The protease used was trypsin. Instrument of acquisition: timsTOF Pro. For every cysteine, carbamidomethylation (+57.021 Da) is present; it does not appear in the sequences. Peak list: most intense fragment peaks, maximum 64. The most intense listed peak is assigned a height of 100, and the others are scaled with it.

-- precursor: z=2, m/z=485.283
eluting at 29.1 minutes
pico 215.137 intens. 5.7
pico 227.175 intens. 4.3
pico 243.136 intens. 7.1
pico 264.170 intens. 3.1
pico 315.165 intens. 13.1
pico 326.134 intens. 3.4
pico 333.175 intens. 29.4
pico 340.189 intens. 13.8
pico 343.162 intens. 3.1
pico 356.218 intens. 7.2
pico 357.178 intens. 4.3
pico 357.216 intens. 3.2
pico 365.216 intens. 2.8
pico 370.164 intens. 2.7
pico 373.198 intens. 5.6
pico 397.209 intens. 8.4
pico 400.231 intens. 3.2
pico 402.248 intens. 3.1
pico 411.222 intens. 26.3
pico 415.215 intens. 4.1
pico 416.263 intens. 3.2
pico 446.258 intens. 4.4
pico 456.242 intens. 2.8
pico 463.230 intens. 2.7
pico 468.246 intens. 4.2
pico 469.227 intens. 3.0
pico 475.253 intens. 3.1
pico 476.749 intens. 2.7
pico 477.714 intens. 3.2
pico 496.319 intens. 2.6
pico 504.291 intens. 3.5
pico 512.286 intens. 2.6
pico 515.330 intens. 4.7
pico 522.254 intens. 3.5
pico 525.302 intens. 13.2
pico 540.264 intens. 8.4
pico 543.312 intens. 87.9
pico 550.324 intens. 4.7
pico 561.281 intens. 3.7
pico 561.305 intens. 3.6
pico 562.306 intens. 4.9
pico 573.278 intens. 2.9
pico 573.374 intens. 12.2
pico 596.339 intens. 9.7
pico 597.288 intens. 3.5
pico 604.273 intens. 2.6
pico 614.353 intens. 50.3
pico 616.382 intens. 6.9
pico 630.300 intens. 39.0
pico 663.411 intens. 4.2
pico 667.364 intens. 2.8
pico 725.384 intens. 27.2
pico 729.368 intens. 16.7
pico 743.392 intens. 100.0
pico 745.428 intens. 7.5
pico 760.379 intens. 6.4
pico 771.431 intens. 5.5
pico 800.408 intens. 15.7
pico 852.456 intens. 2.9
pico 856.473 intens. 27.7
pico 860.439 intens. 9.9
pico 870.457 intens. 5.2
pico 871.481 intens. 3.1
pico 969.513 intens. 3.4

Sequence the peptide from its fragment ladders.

Precursor record: m/z 485.283 | charge 2+ | neutral mass 968.551 Da.

y ladder, starting at 19.018 for water plus a proton, read from the C-terminus:
y ion 333.175: +314.157 = a gap that fits K + W, or Q + W (order open)
y ion 446.258: +113.083 = L/I
y ion 543.312: +97.054 = P
y ion 614.353: +71.041 = A
y ion 743.392: +129.039 = E
y ion 856.473: +113.081 = L/I
MH+ minus the last y ion: 113.09 = L/I

b ions read from the N-terminal end; the starting point is a proton (1.007):
b2 227.175: +226.168 = a gap consistent with L/I + L/I
b3 356.218: +129.043 = E

So far the sequence reads LLEAPL[314.157], with masses in place of the unread parts. I and L are not distinguished.

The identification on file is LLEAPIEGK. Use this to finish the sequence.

EGK accounts for the 314.157 gap (calc. 314.159).
Calculated mass 968.554 Da; observed 968.551 Da.

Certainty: very high, 99%
Fragment matches: 333.175 -> y3, 446.258 -> y4, 543.312 -> y5, 614.353 -> y6, 743.392 -> y7, 856.473 -> y8, 227.175 -> b2, 356.218 -> b3, 315.165 -> y3-H2O, 525.302 -> y5-H2O, 596.339 -> y6-H2O, 725.384 -> y7-H2O, 397.209 -> internal PIEG, 411.222 -> internal LEAP